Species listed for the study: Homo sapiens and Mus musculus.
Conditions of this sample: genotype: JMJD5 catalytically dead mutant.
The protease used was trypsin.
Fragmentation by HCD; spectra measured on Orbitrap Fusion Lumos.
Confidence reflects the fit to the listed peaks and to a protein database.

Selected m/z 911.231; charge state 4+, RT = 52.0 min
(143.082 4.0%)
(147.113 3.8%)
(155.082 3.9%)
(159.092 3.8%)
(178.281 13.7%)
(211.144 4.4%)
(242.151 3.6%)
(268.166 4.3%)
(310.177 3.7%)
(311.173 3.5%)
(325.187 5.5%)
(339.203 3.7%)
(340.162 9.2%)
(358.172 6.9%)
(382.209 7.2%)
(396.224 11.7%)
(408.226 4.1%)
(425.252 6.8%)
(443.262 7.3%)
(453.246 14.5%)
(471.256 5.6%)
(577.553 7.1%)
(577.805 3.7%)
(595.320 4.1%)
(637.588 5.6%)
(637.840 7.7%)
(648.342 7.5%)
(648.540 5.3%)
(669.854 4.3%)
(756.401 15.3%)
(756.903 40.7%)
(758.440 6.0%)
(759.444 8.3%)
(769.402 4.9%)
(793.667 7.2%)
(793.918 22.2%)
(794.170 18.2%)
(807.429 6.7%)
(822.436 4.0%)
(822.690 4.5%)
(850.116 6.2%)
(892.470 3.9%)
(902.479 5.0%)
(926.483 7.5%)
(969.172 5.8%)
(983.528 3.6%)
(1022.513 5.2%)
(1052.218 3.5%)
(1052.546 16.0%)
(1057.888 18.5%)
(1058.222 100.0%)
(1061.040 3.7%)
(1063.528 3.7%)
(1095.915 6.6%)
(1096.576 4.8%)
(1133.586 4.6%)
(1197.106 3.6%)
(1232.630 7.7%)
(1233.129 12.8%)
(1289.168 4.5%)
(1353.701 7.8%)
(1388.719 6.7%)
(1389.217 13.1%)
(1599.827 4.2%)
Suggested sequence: AAAGSLPGLQAQLAQAEQRAQSLQEAAHQELNTLK
Match probability: 90%
Elemental formula: C154H257N49O53 | Calculated mass: 3640.8921 Da | Explained intensity: 21% | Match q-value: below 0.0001 | Order not fixed by the main ion series: A3-S5, P7-Q10, A11-Q12, Q15-L34
Peak assignments: b_2 143.082 | y_1 147.113 | b_5-H2O 340.162 | b_5 358.172 | a_6 443.262 | b_6-H2O 453.246 | b_6 471.256 | y_29+++ 1057.888 | y_21++ 1197.106 | y_22++ 1232.630 | y_22++ isotope 1233.129 | y_23++ 1289.168 | y_25++ 1388.719 | y_25++ isotope 1389.217